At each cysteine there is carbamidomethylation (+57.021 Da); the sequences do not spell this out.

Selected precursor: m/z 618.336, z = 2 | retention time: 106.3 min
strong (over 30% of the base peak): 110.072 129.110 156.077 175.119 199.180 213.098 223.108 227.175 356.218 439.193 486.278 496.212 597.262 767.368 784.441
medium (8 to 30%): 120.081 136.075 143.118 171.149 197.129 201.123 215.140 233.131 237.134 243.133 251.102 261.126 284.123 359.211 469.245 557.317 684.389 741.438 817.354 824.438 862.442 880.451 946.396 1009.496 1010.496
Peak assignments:
ion	m/z
y1 +H	156.077
y2 +G	213.098
y4 +PE	439.193
y5 +G	496.212
y6 +T	597.262
y8 +GI	767.368
y9 +L	880.451
y10 +E	1009.496
b2 +LL	227.175
b3 +E	356.218
y9-H2O	862.442
a2	199.180
int. IT-H2O	197.129
int. IT	215.140
int. LE	243.133
int. GPE	284.123
imm. H	110.072
y10 iso1	1010.496
Shortlist:
1) LLELGITGPEGH: 99%
PTMs: none; Formula: C55H90N14O18; Source protein: Dihydropyrimidinase-related protein 4 (DPYSL4, O14531); Location: 212-223; Observed mass: 1234.657 Da; Residues whose order the peaks leave open: G5-I6, P9-E10

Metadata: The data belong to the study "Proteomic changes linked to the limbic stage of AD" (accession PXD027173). Organism: Homo sapiens. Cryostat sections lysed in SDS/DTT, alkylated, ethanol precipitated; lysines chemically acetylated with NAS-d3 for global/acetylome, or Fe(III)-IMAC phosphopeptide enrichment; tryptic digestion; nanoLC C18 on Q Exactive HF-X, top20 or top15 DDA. Proteolysis: trypsin. Fragmentation method: HCD.